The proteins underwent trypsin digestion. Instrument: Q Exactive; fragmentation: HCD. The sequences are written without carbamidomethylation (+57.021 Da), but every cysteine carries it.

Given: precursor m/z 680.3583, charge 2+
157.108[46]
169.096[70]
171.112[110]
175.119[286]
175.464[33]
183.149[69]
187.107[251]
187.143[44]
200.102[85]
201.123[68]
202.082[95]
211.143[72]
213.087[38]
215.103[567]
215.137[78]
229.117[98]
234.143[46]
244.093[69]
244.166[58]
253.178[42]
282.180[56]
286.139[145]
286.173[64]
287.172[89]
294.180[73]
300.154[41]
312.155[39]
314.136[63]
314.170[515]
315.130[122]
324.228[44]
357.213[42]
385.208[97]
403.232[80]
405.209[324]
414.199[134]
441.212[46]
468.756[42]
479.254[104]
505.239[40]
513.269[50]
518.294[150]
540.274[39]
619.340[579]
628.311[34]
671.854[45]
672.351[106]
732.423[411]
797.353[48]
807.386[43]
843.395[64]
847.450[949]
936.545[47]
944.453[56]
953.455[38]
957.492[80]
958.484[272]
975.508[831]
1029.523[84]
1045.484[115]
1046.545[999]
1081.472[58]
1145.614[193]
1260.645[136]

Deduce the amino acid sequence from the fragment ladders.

The precursor at m/z 680.3583, charge 2+, has a neutral mass of 1358.702 Da.

y ladder, starting at 19.018 for water plus a proton, read from the C-terminus:
y1 175.119: +156.101 = R
y3 405.209: +230.090 = maybe E + T, or M + V; order not shown
y4 518.294: +113.085 = L/I
y5 619.340: +101.046 = T
y6 732.423: +113.083 = L/I
y7 847.450: +115.027 = D
y8 975.508: +128.058 = Q
y9 1046.545: +71.037 = A
y10 1145.614: +99.069 = V
y11 1260.645: +115.031 = D
Final y -> MH+: 99.06 = V

b series, N-terminal end first, starting from the mass of a proton (1.007):
b2 215.103: +214.096 = maybe D + V; order not shown
b3 314.170: +99.067 = V
b4 385.208: +71.038 = A
b5 513.269: +128.061 = Q

Putting the steps together: VDVAQDLTL[gap 230.090]R. This is not a full sequence. Mass does not tell L from I, so L stands for either.

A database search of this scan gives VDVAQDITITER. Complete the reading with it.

230.090 = TE (calculated 230.090)
Calculated mass 1358.704 Da; observed 1358.702 Da.

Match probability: 99%
Peak identities:
157.108 → y1-H2O
171.112 → internal VA
175.119 → y1
187.107 → a2
187.143 → internal IT-CO
200.102 → internal AQ
201.123 → internal DI-CO
215.103 → b2
215.137 → internal IT
229.117 → internal DI
244.093 → internal QD
286.139 → internal DVA
286.173 → a3
314.170 → b3
315.130 → internal AQD
357.213 → a4
385.208 → b4
405.209 → y3
414.199 → internal DVAQ
479.254 → y8-H2O²⁺
513.269 → b5
518.294 → y4
619.340 → y5
732.423 → y6
847.450 → y7
957.492 → y8-H2O
958.484 → y8-NH3
975.508 → y8
1029.523 → y9-NH3
1046.545 → y9
1145.614 → y10
1260.645 → y11